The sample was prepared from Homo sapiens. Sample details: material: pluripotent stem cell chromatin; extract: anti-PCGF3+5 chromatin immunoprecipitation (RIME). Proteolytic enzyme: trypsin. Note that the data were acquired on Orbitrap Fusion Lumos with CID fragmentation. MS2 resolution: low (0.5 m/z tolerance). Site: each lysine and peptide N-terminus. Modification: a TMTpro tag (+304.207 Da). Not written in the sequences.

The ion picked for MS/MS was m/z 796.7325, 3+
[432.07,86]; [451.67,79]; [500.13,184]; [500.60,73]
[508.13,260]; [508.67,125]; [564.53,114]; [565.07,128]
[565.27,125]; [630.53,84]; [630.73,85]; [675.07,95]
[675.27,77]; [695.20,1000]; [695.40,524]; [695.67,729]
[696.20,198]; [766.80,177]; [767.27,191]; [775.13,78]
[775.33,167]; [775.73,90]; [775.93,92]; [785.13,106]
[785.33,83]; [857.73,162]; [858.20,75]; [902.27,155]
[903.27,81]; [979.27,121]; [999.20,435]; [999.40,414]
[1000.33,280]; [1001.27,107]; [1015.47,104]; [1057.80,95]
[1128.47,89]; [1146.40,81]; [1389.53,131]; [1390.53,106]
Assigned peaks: 432.07 [y3 +EQR], 675.07 [y5 +NE], 999.40 [y8 +PNL], 500.13 [y8 2+], 1146.40 [y9 +M[+15.9949]], 630.73 [y10 2+ +N], 1015.47 [b6], 508.13 [b6 2+], 1128.47 [b7 +L], 1389.53 [b9 +NM[+15.9949]], 695.20 [b9 2+], 857.73 [b12 2+ +PNL], 979.27 [b14 2+ +NE], 902.27 [y7 or b5], 1000.33 [y8 13C], 1390.53 [b9 13C]
Matches: {"SAFYEILNM[+15.9949]PNLNEEQR": "confident, 99%"}
Molecular formula: C98[13C]7H163N25[15N]2O34S
Precursor error: +0.2 ppm
Intensity explained: 45%
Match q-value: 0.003
Source protein: Immunoglobulin G-binding protein A (spa, P38507)
Taxon: Staphylococcus aureus
Measured neutral mass: 2387.176 Da
Order taken from the database: S1-I6, P10-L12, N13-E14, E15-R17